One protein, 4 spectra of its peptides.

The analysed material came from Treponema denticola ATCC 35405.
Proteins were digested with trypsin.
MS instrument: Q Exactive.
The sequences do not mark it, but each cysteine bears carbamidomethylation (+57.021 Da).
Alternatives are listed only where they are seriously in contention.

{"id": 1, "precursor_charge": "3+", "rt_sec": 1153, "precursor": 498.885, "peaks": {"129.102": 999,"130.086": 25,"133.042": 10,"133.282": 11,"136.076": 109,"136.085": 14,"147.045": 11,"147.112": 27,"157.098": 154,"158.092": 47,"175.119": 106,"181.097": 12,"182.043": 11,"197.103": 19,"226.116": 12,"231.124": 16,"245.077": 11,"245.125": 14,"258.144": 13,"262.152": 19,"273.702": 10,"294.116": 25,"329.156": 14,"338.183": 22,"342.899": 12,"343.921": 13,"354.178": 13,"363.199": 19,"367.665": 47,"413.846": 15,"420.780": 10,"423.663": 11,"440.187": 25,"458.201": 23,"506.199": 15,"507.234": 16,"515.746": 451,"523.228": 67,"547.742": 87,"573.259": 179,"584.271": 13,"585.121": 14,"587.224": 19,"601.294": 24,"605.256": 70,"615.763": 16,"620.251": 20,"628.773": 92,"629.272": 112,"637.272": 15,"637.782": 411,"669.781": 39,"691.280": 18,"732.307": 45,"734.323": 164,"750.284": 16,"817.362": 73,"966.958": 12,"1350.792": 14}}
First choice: GVEDGRM[Oxidation]PNCTSR
Confidence: very high, 99%
Fragment matches: a2 129.10, C(cam) immonium 133.04, b2 157.10, y1-NH3 158.09, y1 175.12, int ED 245.08, y2-NH3 245.13, a3 258.14, y2 262.15, int DGR 329.16, y3 363.20, y6++ 367.67, int EDGR 458.20, y4-NH3 506.20, y9-CH4SO++ 515.75, y4 523.23, y9++ 547.74, y10-CH4SO++ 573.26, y10++ 605.26, y5-NH3 620.25, y5 637.27, y11-CH4SO++ 637.78, y11++ 669.78, y6 734.32, y7-CH4SO 817.36

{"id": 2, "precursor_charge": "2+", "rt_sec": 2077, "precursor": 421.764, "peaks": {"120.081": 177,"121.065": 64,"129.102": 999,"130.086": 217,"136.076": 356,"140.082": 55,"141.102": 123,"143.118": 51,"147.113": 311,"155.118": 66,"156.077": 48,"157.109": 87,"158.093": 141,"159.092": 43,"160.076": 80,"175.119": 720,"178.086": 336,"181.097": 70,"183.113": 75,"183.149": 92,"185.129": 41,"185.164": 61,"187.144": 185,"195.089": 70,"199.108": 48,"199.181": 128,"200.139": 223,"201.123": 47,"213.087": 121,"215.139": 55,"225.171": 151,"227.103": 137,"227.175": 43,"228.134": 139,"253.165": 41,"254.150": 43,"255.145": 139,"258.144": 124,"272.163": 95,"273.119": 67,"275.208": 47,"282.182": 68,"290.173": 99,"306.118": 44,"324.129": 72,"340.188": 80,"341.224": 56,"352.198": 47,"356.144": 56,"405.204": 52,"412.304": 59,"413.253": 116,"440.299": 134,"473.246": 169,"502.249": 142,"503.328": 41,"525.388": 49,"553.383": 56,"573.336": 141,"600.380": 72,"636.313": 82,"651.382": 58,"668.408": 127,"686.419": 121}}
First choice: RIAVLDR
Confidence: very high, 99%
Fragment matches: y1-H2O 157.11, y1-NH3 158.09, y1 175.12, b2-NH3 253.17, y2-NH3 273.12, a4 412.30, precursor-NH3++ 413.25, b4 440.30, a5 525.39, b5 553.38, y5 573.34, b6-NH3 651.38, b6 668.41, y6 686.42

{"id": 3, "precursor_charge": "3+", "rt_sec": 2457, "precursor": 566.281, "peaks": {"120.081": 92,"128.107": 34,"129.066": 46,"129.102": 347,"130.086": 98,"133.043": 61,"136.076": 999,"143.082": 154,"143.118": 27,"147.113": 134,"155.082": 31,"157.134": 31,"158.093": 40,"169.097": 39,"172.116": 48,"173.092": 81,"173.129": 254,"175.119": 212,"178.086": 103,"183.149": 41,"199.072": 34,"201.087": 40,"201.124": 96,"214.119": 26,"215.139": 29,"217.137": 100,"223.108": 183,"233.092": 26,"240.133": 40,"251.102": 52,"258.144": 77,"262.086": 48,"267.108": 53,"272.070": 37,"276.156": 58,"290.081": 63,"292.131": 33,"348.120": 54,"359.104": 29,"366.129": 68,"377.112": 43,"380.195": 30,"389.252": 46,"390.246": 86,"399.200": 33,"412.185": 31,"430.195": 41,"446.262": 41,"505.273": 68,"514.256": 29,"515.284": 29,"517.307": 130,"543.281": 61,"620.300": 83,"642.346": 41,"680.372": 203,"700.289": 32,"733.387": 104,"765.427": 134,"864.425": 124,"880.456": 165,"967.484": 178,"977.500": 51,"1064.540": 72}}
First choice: KGEDIVNM[Oxidation]NYAAVEK
Confidence: very high, 99%
Fragment matches: y1-H2O 129.10, y1-NH3 130.09, Y immonium 136.08, y1 147.11, b2-NH3 169.10, y2-H2O 258.14, y2 276.16, b4-H2O 412.19, b4 430.20, y4 446.26, a5 515.28, y5 517.31, b5 543.28, b6 642.35, y6 680.37

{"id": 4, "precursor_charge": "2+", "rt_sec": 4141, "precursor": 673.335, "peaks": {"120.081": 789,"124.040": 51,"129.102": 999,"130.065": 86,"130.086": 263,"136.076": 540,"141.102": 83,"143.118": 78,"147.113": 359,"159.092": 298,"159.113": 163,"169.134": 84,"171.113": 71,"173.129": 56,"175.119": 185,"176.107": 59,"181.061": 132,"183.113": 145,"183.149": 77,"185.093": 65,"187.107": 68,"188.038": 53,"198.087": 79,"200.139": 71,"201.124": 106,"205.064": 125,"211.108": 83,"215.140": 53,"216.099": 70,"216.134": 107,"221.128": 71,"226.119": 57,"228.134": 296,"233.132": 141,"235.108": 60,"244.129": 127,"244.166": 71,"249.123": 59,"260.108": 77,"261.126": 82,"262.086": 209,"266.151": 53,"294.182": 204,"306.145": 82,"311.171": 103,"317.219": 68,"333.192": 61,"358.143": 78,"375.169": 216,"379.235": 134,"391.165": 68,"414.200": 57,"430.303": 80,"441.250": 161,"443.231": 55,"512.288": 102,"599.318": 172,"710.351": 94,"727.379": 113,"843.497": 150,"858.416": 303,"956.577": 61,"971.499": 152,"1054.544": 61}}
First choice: INM[Oxidation]IMQSAFFK
Confidence: very high, 99%
Fragment matches: F immonium 120.08, y1-H2O 129.10, y1-NH3 130.09, y1 147.11, a2 200.14, b2-NH3 211.11, b2 228.13, y2 294.18, int SAF 306.15, b3-CH4SO 311.17, b3-NH3 358.14, b3 375.17, y3 441.25, y4 512.29, y5 599.32, y6-NH3 710.35, y6 727.38, y7 858.42, y8 971.50, y9-CH4SO 1054.54
Looks chimeric with: SVGM[Oxidation]IGLGADIGIK, charge 2, m/z 673.87; its peaks: b2 187.11, b3 244.13, y3 317.22, b4 391.17, y4 430.30, y9 843.50, y10 956.58

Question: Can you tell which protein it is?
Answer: Pyruvate-ferredoxin oxidoreductase (TDE_2198, Q73KL9).

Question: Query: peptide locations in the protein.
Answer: RIAVLDR (323-329), INMIMQSAFFK (557-567), KGEDIVNMNYAAVEK (592-606), GVEDGRMPNCTSR (659-671).

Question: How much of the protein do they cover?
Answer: 4% of the protein: 46 of 1201 residues.